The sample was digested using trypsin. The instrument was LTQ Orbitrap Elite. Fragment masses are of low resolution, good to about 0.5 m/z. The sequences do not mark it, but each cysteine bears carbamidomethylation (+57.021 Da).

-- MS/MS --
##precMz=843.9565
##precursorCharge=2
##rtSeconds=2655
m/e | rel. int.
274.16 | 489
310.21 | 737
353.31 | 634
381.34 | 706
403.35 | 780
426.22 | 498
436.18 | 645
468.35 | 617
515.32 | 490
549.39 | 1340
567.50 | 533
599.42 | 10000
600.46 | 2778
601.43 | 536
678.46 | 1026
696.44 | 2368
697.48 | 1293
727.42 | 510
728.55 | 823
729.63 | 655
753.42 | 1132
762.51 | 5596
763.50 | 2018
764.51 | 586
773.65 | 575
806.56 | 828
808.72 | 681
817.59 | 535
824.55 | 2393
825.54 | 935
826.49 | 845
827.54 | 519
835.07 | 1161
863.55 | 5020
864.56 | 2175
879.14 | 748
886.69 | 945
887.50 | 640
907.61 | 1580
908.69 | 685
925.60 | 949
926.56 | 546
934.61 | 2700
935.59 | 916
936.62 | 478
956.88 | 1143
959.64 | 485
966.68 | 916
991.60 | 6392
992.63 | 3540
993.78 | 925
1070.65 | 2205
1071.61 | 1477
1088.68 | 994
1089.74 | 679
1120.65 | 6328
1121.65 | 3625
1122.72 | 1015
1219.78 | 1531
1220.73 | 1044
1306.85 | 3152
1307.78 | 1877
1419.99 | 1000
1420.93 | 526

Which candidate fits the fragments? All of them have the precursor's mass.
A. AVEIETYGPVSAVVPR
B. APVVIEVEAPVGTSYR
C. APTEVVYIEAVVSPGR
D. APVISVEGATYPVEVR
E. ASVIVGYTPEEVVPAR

D, APVISVEGATYPVEVR. Matches (b and y ions) = 5 for A, 4 for B, 2 for C, 20 for D and 2 for E.

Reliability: 99%
Peak identities: 274.16 is y(2); 403.35 is y(3); 599.42 is y(5); 762.51 is y(6); 863.55 is y(7); 934.61 is y(8); 991.60 is y(9); 1120.65 is y(10); 1219.78 is y(11); 1306.85 is y(12); 1419.99 is y(13); 808.72 is y(15)(2+); 381.34 is b(4); 468.35 is b(5); 567.50 is b(6); 696.44 is b(7); 753.42 is b(8); 824.55 is b(9); 925.60 is b(10); 1088.68 is b(11); 549.39 is b(6)-H2O; 678.46 is b(7)-H2O; 806.56 is b(9)-H2O; 907.61 is b(10)-H2O; 1070.65 is b(11)-H2O; 353.31 is a(4); 835.07 is precursor-H2O(2+); 600.46 is y(5) M+1; 697.48 is b(7) M+1; 763.50 is y(6) M+1; 825.54 is b(9) M+1; 864.56 is y(7) M+1; 908.69 is b(10)-H2O M+1; 926.56 is b(10) M+1; 935.59 is y(8) M+1; 992.63 is y(9) M+1; 1071.61 is b(11)-H2O M+1; 1089.74 is b(11) M+1; 1121.65 is y(10) M+1; 1220.73 is y(11) M+1; 1307.78 is y(12) M+1; 1420.93 is y(13) M+1